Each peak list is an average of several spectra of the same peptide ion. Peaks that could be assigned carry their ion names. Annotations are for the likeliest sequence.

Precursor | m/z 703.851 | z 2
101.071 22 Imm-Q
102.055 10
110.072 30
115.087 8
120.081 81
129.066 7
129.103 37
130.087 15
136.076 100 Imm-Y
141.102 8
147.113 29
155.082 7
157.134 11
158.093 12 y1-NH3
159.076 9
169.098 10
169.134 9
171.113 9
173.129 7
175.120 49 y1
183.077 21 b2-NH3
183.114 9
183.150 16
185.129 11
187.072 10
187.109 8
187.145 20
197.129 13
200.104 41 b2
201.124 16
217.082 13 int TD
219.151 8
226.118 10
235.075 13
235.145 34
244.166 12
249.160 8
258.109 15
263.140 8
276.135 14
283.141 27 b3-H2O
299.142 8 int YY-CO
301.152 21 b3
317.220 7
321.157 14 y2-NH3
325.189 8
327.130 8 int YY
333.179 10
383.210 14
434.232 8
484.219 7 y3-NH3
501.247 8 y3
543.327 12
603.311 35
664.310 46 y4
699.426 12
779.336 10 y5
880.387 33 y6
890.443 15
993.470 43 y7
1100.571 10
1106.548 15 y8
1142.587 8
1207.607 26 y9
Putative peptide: AQTIITDYYYR (near certain)
Modifications: none; Elemental formula: C65H95N15O20; Share of listed intensity explained: 45%; Cleavages seen: 8 of 10; Order taken from the database: A1-Q2

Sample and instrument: The sample under study is from Escherichia coli. Fragmentation type: HCD.